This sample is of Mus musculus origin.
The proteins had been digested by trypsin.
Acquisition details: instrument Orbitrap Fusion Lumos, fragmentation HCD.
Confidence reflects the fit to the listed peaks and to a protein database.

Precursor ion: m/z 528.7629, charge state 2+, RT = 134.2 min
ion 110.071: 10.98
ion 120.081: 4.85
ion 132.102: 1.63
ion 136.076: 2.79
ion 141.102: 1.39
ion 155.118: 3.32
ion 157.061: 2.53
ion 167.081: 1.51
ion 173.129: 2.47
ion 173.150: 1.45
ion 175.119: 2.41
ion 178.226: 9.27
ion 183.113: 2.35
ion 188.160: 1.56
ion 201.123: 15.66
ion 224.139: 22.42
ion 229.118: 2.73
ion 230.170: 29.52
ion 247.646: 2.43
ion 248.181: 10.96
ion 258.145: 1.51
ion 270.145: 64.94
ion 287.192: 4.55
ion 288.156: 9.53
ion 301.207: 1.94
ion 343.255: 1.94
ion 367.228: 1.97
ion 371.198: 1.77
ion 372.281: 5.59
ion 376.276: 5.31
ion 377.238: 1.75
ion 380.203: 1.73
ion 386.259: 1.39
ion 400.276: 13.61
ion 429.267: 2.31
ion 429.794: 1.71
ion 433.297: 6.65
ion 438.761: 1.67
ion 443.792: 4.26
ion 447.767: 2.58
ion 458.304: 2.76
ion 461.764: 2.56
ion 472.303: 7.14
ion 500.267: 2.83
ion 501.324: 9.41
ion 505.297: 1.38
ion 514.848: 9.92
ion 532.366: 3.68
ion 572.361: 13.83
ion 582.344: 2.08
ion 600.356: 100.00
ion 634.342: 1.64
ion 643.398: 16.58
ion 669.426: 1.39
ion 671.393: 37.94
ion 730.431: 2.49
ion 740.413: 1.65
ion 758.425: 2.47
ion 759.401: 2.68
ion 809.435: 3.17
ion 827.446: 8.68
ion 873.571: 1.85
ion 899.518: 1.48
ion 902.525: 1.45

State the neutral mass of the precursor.
It comes to 1055.511 Da, via (m/z − 1.00728) × 2.

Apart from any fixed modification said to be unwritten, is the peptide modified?
Yes (a TMT 6/10/11-plex tag on the N-terminus and phosphorylation on S7).

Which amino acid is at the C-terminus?
L/I = leucine or isoleucine.

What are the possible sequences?
(+229.16)-GLEAASS(+79.97)L [almost certain, 98%]

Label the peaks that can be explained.
600.356,b4
671.393,b5
230.170,intact tag
643.398,a5
201.123,y2-H3PO4
572.361,a4
400.276,b2
288.156,y3-H3PO4
501.324,a3
827.446,b7-H3PO4
372.281,a2
287.192,b1
730.431,a6
758.425,b6
582.344,b4-H2O
740.413,b6-H2O
132.102,y1

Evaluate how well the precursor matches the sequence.
theoretical_mz=528.7624; error=+0.9 ppm.

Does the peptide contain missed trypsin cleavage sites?
No, none.

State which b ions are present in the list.
b1, b2, b4, b5 and b6.

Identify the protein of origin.
Ribonuclease H2 subunit A (Rnaseh2a, Q9CWY8), residues 294 to 301.